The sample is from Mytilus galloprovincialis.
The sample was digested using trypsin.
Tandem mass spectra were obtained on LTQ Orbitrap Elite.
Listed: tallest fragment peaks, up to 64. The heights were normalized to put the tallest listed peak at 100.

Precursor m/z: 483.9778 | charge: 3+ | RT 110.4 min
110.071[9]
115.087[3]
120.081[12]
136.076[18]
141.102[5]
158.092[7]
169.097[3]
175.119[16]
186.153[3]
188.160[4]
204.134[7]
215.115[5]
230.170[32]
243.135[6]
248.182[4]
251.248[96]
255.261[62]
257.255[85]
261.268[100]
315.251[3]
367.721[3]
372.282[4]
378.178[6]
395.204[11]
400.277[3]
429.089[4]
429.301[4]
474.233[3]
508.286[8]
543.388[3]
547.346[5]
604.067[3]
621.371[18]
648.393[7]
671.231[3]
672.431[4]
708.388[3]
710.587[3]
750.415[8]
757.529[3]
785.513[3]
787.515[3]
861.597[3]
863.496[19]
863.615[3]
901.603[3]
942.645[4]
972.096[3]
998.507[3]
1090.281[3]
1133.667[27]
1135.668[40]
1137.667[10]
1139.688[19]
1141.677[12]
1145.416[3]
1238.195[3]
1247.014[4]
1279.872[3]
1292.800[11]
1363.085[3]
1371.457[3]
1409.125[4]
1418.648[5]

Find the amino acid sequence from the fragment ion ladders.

The 3+ precursor at m/z 483.9778 corresponds to a neutral mass of 1448.912 Da.

y ladder (C-terminus first), start = water + proton (19.018):
y1 175.119: +156.101 = R
y3 395.204: +220.085 = a gap that could be G + Y
y4 508.286: +113.082 = L/I
y5 621.371: +113.085 = L/I
y6 750.415: +129.044 = E
y7 863.496: +113.081 = L/I
From: last y ion; to: whole peptide (MH+); difference: 586.42 = K(+229.16) with the terminal +229.16

From these steps alone: (+229.16)-K(+229.16)LELL[gap 220.085]R. I and L are not distinguished.

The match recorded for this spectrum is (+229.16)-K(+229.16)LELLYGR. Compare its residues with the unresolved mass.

The gap of 220.085 is YG, calculated 220.085.
Whole peptide: calculated 1448.912 Da, measured 1448.912.

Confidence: 0.99
Fragment matches: 136.076: immonium Y; 158.092: y_1-NH3; 175.119: y_1; 215.115: y_2-NH3; 230.170: intact tag; 378.178: y_3-NH3; 395.204: y_3; 508.286: y_4; 621.371: y_5; 750.415: y_6; 863.496: y_7; 942.645: b_4